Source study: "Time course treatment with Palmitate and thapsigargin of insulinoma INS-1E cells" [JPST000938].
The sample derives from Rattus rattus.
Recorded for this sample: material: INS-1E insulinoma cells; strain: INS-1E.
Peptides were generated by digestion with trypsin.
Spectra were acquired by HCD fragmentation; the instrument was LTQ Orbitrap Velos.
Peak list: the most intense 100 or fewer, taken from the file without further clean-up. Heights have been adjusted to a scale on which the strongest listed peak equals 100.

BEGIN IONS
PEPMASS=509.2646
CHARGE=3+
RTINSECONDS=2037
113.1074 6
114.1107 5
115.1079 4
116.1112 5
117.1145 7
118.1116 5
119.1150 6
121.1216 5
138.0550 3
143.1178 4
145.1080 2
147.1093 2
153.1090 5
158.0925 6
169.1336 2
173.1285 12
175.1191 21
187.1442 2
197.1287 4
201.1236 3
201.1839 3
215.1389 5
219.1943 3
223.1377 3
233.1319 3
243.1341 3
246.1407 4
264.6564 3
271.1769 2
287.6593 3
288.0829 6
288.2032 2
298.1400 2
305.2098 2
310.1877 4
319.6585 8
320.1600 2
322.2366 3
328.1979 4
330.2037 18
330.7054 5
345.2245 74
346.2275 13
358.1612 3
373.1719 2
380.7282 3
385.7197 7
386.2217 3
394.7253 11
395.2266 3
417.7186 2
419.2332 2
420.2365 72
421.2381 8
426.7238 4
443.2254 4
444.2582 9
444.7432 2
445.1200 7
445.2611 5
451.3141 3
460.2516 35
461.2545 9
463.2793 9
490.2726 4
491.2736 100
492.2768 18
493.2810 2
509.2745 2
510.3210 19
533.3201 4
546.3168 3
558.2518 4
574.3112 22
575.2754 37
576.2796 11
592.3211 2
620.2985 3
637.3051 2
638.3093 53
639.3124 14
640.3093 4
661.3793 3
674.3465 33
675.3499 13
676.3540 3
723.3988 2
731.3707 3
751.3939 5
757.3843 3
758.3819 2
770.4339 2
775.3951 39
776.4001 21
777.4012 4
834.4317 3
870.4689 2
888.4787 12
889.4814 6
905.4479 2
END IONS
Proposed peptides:
1) [iTRAQ8plex]-DAM[Oxidation]ITVDDGIR	high
Mods: an iTRAQ 8-plex tag on the N-terminus and oxidation on M3; Chemical formula: C56[13C]7H108N17[15N]O23S; Precursor mass error: -2.7 ppm; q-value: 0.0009; From protein: Epidermal growth factor receptor kinase substrate 8 (Eps8, F1M3L7); Residues the ladder does not order: none
Assignments: 491.27 (b2), 345.22 (y3), 420.24 (b1), 638.31 (b3), 775.40 (y7), 575.28 (y5), 460.25 (y4), 674.35 (y6), 574.31 (b3-CH4SO), 175.12 (y1), 776.40 (y7 13C), 492.28 (b2 13C), 639.31 (b3 13C), 675.35 (y6 13C), 346.23 (y3 13C), 888.48 (y8), 173.13 (int TV-CO), 576.28 (y5 13C), 461.25 (y4 13C), 463.28 (a2), 421.24 (b1 13C), 117.11 (reporter), 889.48 (y8 13C), 158.09 (y1-NH3), 113.11 (reporter), 288.08 (int DDG), 119.12 (reporter), 118.11 (reporter), 114.11 (reporter), 215.14 (int IT), 116.11 (reporter), 751.39 (b4), 121.12 (reporter), 115.11 (reporter), 777.40 (y7 13C2), 197.13 (int IT-H2O), 640.31 (b3 13C2), 558.25 (y5-NH3), 328.20 (y3-NH3), 443.23 (y4-NH3), 834.43 (b5-H2O), 201.12 (int TV), 757.38 (y7-H2O), 620.30 (b3-H2O), 676.35 (y6 13C2), 305.21 (whole tag), 444.74 (y8²⁺), 723.40 (a4), 271.18 (y2-NH3), 870.47 (y8-H2O), 493.28 (b2 13C2), 187.14 (int IT-CO), 288.20 (y2), 758.38 (y7-H2O 13C)